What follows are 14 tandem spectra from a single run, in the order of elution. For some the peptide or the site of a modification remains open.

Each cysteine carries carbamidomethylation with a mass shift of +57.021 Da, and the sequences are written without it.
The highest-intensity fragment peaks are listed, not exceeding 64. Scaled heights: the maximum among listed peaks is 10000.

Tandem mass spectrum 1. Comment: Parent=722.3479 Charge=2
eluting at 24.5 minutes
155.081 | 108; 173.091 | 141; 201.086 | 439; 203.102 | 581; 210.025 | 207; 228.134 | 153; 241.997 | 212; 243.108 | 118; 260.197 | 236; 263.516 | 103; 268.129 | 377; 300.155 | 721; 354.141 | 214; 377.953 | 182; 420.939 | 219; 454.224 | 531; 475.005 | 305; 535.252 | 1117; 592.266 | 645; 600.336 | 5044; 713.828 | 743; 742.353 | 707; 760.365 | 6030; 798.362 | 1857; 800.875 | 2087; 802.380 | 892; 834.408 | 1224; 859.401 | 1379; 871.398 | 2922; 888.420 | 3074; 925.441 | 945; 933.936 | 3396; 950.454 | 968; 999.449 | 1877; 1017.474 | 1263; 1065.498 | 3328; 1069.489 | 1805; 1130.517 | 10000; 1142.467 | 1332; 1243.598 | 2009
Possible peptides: {"AEINQQCPNELK": 0.99}
Assigned peaks:
260.197	y2
600.336	y5
760.365	y6
888.420	y7
1130.517	y9
1243.598	y10
201.086	b2
742.353	y6-H2O
871.398	y7-NH3
999.449	y8-NH3
173.091	a2
713.828	precursor-NH3^2
228.134	int(IN)
243.108	int(NQ)

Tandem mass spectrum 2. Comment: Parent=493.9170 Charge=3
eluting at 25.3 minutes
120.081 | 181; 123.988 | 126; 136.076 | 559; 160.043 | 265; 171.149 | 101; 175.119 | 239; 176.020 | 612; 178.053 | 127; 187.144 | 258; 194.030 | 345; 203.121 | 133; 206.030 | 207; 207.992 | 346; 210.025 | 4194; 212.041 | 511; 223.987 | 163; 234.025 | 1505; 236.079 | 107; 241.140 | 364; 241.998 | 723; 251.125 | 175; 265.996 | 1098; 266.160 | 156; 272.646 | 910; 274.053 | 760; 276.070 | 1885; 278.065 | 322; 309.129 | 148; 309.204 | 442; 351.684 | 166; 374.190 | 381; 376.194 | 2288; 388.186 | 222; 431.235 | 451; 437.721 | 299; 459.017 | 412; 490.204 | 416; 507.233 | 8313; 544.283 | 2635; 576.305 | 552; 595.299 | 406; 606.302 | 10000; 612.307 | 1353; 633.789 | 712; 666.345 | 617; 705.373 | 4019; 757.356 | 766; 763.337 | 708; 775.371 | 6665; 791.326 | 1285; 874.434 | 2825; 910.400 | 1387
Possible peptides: {"KHSSTAYVVMSNR": 0.99}
Assigned peaks:
175.119	y1
376.194	y3
507.233	y4
606.302	y5
705.373	y6
266.160	b2
612.307	b6
775.371	b7
388.186	b7^2
874.434	b8
437.721	b8^2
490.204	y4-NH3
757.356	b7-H2O
136.076	immonium Y

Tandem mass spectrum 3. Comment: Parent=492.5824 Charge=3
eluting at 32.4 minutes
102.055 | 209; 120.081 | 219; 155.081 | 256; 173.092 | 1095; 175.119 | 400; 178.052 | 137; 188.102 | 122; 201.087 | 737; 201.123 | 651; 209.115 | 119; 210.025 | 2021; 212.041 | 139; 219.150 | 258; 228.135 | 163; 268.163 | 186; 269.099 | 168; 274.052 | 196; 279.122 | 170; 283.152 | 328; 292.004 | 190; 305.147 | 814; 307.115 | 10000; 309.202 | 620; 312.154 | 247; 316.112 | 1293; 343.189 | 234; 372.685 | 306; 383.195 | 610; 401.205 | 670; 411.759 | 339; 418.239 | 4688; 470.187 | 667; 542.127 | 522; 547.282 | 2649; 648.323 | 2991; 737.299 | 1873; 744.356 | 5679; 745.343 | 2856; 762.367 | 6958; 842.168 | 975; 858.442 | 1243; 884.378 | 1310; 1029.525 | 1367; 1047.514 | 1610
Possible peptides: {"AEDITAINTESGVR": 0.99}
Assigned peaks:
175.119	y1
418.239	y4
547.282	y5
648.323	y6
762.367	y7
201.087	b2
316.112	b3
744.356	y7-H2O
745.343	y7-NH3
372.685	y7-H2O^2
1029.525	y10-H2O
173.092	a2
228.135	int(IN)
102.055	immonium E

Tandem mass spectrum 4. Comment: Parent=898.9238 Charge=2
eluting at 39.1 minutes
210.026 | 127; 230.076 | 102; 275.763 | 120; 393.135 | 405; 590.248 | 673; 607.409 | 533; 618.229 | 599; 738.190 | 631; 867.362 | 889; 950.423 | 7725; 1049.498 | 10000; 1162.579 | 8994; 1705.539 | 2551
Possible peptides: {"IEDNYIVSGDDCVAVK": 0.50, "LEDNYIVSGDDCVAVK": 0.10}
Mass alone cannot separate the I and L versions.
Assigned peaks (first sequence):
950.423	y9
1049.498	y10
1162.579	y11
618.229	b5-NH3
230.076	int(DN)

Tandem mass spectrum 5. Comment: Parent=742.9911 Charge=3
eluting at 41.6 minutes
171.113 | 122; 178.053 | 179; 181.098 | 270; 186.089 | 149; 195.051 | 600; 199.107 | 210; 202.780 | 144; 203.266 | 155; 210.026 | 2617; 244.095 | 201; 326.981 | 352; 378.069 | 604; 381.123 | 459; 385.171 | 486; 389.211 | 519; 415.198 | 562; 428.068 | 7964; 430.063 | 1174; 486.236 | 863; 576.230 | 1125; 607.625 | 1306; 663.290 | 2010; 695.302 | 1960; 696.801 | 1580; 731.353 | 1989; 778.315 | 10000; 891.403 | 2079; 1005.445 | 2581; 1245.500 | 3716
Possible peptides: {"YCGMLNVPTGENLDCNNQK": 0.90}
Assigned peaks:
389.211	y3
663.290	y5
778.315	y6
891.403	y7
1005.445	y8
695.302	y12^2
381.123	b3
486.236	y4-NH3
171.113	int(PT-CO)
181.098	int(PT-H2O)
199.107	int(PT)
244.095	int(EN)
385.171	int(PTGE)

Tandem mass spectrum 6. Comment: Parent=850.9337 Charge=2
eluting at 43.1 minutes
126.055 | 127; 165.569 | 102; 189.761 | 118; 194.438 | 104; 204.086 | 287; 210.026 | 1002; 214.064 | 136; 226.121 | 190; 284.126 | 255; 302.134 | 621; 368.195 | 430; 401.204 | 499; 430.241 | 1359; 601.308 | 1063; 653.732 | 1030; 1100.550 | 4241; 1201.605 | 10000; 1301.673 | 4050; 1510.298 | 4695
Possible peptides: {"DSVVVTGGPSWSVPTGR": 0.90}
Assigned peaks:
430.241	y4
1100.550	y11
1201.605	y12
302.134	b3
401.204	b4
284.126	b3-H2O

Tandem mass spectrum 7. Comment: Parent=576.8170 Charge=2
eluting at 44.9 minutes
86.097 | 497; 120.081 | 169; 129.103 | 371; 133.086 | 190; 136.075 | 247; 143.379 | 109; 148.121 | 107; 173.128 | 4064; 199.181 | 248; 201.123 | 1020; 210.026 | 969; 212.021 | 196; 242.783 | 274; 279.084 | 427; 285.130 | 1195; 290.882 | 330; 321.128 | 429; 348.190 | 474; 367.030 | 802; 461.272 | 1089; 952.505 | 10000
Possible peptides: {"TVSFSGILSNK": 0.90}
Assigned peaks:
348.190	y3
461.272	y4
952.505	y9
201.123	b2
129.103	y1-H2O
173.128	a2
86.097	immonium L/I
120.081	immonium F

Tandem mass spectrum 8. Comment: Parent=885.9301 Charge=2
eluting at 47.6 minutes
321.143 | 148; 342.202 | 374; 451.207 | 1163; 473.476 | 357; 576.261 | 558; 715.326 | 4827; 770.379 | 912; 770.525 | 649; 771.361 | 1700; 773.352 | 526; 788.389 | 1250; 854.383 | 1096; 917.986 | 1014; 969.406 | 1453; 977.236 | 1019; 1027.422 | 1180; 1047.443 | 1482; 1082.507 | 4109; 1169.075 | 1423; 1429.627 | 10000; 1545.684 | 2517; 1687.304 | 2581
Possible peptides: {"ILDPSYLDGEADTFSK": 0.90}
Assigned peaks:
854.383	y8
969.406	y9
1082.507	y10
1429.627	y13
715.326	y13^2
342.202	b3
576.261	int(PSYLD)

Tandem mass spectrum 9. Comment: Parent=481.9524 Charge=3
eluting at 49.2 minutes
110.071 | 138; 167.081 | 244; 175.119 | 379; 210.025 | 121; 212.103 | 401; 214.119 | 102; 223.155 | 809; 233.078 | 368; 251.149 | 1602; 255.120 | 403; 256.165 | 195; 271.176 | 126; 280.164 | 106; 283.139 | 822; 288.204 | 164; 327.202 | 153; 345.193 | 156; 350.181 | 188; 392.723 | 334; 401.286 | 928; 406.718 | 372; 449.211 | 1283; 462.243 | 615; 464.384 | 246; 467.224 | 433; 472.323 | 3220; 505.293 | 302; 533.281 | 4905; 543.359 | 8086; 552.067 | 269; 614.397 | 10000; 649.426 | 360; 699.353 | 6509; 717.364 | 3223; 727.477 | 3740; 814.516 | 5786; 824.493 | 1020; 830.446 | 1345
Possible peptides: {"HIPNAPSLAAALLR": 0.55, "HIPNAPSLAAALIR": 0.40}
Mass alone cannot separate the I and L versions.
Assigned peaks (first sequence):
175.119	y1
288.204	y2
401.286	y3
472.323	y4
543.359	y5
614.397	y6
727.477	y7
814.516	y8
251.149	b2
462.243	b4
533.281	b5
717.364	b7
830.446	b8
271.176	y2-NH3
699.353	b7-H2O
350.181	b7-H2O^2
406.718	b8-H2O^2
223.155	a2
212.103	int(PN)
214.119	int(AAA)
256.165	int(LAA)
283.139	int(PNA)
327.202	int(LAAA)
467.224	int(PNAPS)
110.071	immonium H

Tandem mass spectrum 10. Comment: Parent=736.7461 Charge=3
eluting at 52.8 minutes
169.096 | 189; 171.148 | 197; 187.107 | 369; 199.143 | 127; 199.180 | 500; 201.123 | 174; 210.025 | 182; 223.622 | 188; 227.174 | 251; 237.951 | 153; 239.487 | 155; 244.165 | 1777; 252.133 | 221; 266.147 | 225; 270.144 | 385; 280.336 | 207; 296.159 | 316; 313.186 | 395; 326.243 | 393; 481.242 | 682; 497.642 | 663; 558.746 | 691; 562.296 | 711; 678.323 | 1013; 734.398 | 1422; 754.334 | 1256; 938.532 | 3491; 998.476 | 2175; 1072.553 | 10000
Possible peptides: {"IIVVNVGNEVVTSGDQNLIPK": 0.90}
Assigned peaks:
244.165	y2
1072.553	y10
227.174	b2
326.243	b3
938.532	b9
199.180	a2
171.148	int(VV-CO)
199.143	int(VV)
201.123	int(VT)
313.186	int(VVN)

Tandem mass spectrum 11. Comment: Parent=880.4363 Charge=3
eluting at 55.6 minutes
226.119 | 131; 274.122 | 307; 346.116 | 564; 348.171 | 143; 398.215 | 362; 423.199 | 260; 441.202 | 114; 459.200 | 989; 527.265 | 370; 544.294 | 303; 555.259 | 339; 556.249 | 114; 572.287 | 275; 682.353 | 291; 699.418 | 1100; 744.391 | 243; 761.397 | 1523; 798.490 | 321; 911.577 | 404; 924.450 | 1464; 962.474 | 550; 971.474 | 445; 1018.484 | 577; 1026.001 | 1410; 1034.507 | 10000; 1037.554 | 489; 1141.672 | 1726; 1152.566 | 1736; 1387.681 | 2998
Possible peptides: {"LCGQIPQGGTLQSFDIYSYLHNK": 0.90}
Assigned peaks:
398.215	y3
761.397	y6
924.450	y7
1037.554	y8
1152.566	y9
1034.507	y18^2
274.122	b2
459.200	b4
572.287	b5
1026.001	y18-NH3^2
555.259	b5-NH3
544.294	a5
226.119	int(PQ)
346.116	int(CGQ)

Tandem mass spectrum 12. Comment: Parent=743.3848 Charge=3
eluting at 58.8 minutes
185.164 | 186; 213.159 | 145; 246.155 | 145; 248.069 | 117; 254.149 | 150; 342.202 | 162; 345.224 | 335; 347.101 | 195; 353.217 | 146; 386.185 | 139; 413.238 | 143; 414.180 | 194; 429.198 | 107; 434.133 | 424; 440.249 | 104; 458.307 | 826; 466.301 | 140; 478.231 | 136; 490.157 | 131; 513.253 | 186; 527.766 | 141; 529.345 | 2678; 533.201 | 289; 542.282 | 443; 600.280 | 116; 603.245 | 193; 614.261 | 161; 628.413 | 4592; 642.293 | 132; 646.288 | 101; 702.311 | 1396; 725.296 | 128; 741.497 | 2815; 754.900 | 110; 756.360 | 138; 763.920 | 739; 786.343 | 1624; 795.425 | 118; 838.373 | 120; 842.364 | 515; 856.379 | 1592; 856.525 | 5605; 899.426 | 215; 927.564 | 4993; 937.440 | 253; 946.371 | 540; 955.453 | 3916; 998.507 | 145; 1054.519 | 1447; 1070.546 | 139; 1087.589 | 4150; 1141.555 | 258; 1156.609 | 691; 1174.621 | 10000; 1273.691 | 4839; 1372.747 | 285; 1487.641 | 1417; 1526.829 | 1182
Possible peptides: {"LVEAECPGVVSCADIVALVAR": 0.99}
Assigned peaks:
246.155	y2
345.224	y3
458.307	y4
529.345	y5
628.413	y6
741.497	y7
856.525	y8
927.564	y9
1087.589	y10
1174.621	y11
1273.691	y12
1372.747	y13
1526.829	y15
763.920	y15^2
213.159	b2
342.202	b3
413.238	b4
542.282	b5
702.311	b6
856.379	b8
955.453	b9
1054.519	b10
1141.555	b11
1487.641	b14
1156.609	y11-H2O
838.373	b8-H2O
937.440	b9-H2O
185.164	a2
248.069	int(SC)
254.149	int(PGV)
347.101	int(CAD)
353.217	int(PGVV)
414.180	int(CPGV)
429.198	int(VEAE)
434.133	int(SCAD)
440.249	int(PGVVS)
490.157	int(EAEC)
600.280	int(PGVVSC)

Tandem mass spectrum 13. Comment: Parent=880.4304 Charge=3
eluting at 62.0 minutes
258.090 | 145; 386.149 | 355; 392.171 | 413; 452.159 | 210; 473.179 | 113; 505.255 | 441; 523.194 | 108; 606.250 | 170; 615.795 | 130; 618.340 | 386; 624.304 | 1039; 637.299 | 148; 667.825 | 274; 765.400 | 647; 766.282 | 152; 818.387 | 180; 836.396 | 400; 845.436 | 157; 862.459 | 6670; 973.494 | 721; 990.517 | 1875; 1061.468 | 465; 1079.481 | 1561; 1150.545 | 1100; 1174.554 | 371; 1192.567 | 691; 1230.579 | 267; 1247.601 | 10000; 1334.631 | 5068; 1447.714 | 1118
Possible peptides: {"SLICYQAQDLLSPCQPFLLGCR": 0.99}
Assigned peaks:
392.171	y3
505.255	y4
618.340	y5
765.400	y6
862.459	y7
990.517	y8
1150.545	y9
1247.601	y10
624.304	y10^2
1334.631	y11
667.825	y11^2
1447.714	y12
637.299	b5
836.396	b7
1079.481	b9
1192.567	b10
845.436	y7-NH3
973.494	y8-NH3
1230.579	y10-NH3
615.795	y10-NH3^2
818.387	b7-H2O
1061.468	b9-H2O
1174.554	b10-H2O
258.090	int(PC)
386.149	int(PCQ)
452.159	int(CYQ)
473.179	int(SPCQ)
523.194	int(CYQA)

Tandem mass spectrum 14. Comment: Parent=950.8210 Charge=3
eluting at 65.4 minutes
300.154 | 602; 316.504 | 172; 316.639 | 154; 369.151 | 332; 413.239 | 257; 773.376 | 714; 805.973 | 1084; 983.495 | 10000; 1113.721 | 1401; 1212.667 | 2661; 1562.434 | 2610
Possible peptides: {"DAILLASQDINEWAVIDPLPSYGHGR": 0.60}
Assigned peaks:
773.376	y7
983.495	y9
300.154	b3
413.239	b4

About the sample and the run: Peptides were generated by digestion with trypsin. These spectra were measured on Q Exactive.